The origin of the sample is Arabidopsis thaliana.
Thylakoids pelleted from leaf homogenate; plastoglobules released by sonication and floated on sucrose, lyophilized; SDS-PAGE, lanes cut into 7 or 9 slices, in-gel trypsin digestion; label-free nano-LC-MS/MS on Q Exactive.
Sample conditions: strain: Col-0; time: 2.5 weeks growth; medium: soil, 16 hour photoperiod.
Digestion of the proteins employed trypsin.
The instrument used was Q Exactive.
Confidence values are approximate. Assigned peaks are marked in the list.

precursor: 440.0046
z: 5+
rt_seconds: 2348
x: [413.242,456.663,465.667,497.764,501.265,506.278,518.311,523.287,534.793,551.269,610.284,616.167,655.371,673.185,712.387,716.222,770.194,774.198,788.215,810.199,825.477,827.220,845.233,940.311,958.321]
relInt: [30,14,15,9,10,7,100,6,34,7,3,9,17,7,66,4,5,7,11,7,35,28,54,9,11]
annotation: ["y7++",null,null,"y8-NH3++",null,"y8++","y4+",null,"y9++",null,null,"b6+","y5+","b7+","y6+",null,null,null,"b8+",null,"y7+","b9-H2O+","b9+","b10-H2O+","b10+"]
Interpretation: AGSM[+15.9949]DNGDGIAVGWLGHPVFR with an aluminium ion in place of three protons (+23.958 Da) (unlocalised)
How sure: 90%
Other candidates: nothing close
From protein: Photosystem II CP47 reaction center protein (psbB, P56777) | Precursor neutral mass: 2194.987 Da